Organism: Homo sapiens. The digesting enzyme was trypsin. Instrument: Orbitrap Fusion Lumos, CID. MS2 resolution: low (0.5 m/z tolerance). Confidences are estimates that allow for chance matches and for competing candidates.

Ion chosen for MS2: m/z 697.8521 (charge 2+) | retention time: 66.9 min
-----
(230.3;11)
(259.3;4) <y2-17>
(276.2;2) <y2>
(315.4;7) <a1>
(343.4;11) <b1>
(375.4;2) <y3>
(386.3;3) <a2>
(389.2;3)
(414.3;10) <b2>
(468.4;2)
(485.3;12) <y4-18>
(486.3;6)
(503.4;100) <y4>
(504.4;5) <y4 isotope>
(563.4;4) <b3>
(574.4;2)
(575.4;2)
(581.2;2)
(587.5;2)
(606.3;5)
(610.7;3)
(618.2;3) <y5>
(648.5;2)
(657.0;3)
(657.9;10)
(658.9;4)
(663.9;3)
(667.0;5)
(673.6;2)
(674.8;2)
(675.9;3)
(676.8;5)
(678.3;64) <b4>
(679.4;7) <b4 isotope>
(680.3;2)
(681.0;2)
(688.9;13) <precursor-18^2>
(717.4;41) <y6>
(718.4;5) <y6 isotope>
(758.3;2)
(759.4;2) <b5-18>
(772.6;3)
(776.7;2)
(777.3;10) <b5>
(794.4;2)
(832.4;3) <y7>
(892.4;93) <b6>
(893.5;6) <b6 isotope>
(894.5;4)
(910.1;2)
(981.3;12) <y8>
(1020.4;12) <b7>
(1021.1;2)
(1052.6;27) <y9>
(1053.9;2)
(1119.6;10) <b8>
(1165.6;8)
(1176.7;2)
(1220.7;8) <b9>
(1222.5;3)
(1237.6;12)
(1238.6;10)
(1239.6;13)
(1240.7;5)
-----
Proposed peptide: [TMT6plex]-LAC[Methylthio]DVDQVTR (very strong)
Mods: a TMT 6/10/11-plex tag on the N-terminus and methylthio (MMTS) blocking on C3 | Formula: C54[13C]4H100N15[15N]O19S2 | Theoretical neutral mass: 1393.6897 Da | Matched intensity: 76% | Cleavages seen: 9 of 9 | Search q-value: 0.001 | Protein's organism: Homo sapiens | Measured neutral mass: 1393.690 Da